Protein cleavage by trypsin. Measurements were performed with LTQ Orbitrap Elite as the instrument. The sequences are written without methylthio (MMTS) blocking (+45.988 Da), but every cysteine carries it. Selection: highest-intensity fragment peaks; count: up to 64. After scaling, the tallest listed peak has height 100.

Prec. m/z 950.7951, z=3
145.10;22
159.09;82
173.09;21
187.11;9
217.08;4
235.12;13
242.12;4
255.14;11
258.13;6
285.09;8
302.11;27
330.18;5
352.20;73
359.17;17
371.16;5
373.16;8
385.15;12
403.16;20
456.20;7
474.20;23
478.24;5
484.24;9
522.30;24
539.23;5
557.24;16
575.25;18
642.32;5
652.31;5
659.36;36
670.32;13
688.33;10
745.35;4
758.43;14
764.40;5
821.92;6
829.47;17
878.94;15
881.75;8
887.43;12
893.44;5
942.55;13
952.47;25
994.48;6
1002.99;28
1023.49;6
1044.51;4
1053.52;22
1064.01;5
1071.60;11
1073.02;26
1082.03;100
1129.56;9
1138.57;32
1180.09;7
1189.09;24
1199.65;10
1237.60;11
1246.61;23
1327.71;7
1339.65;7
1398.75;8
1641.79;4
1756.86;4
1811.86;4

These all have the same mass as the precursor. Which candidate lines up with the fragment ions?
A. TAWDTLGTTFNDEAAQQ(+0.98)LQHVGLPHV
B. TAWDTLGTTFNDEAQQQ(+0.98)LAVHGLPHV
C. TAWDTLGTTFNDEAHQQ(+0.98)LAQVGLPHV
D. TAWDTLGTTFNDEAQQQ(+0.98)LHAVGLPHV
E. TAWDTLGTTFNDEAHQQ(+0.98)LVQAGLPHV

Answer: B
How many b and y ions does each candidate match? 24 for A, 29 for B, 23 for C, 27 for D and 23 for E.

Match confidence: probable
Runners-up: TAWDTLGTTFNDEAQQ(+0.98)QLAVHGLPHV - unlikely
Annotated peaks under the best match: 255.14 -> y2 | 352.20 -> y3 | 522.30 -> y5 | 659.36 -> y6 | 330.18 -> y6²⁺ | 758.43 -> y7 | 829.47 -> y8 | 942.55 -> y9 | 1071.60 -> y10 | 1199.65 -> y11 | 1327.71 -> y12 | 1398.75 -> y13 | 764.40 -> y14²⁺ | 821.92 -> y15²⁺ | 1756.86 -> y16 | 878.94 -> y16²⁺ | 952.47 -> y17²⁺ | 1002.99 -> y18²⁺ | 1053.52 -> y19²⁺ | 1082.03 -> y20²⁺ | 1138.57 -> y21²⁺ | 1189.09 -> y22²⁺ | 1246.61 -> y23²⁺ | 1339.65 -> y24²⁺ | 173.09 -> b2 | 474.20 -> b4 | 575.25 -> b5 | 688.33 -> b6 | 745.35 -> b7 | 994.48 -> y18-NH3²⁺ | 1044.51 -> y19-H2O²⁺ | 1073.02 -> y20-H2O²⁺ | 1129.56 -> y21-H2O²⁺ | 1180.09 -> y22-H2O²⁺ | 1237.60 -> y23-H2O²⁺ | 557.24 -> b5-H2O | 670.32 -> b6-H2O | 145.10 -> a2 | 217.08 -> int(DT) | 235.12 -> int(PH) | 258.13 -> int(AW) | 302.11 -> int(WD) | 385.15 -> int(WDT-H2O) | 403.16 -> int(WDT) | 159.09 -> imm(W)